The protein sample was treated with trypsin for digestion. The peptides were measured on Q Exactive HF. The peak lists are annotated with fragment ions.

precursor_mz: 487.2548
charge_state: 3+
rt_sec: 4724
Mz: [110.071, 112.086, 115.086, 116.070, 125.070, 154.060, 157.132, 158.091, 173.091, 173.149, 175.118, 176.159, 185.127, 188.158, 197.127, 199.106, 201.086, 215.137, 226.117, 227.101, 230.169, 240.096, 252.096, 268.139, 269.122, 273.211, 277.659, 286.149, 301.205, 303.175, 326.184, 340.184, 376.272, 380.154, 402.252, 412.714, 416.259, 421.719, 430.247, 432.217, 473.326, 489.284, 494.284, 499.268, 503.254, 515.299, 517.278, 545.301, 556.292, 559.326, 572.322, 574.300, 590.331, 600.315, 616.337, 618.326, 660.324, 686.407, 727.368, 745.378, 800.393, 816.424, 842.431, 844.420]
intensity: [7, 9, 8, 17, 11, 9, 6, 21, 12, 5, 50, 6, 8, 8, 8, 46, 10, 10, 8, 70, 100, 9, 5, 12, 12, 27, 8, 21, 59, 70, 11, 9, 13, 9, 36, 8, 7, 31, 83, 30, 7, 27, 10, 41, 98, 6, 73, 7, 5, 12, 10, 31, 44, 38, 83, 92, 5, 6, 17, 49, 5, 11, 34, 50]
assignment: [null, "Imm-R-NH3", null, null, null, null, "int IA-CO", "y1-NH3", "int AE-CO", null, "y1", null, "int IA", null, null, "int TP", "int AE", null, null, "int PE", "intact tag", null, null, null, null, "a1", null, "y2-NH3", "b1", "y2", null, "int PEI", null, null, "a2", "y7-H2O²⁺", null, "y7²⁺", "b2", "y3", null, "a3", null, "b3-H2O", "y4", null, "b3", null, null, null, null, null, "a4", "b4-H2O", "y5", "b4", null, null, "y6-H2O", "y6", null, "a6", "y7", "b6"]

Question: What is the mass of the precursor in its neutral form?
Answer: Neutral mass = 3 × (m/z − 1.00728) = 1458.743 Da.

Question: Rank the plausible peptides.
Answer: [TMT6plex]-AESTPEIAEQR (confidence 99%)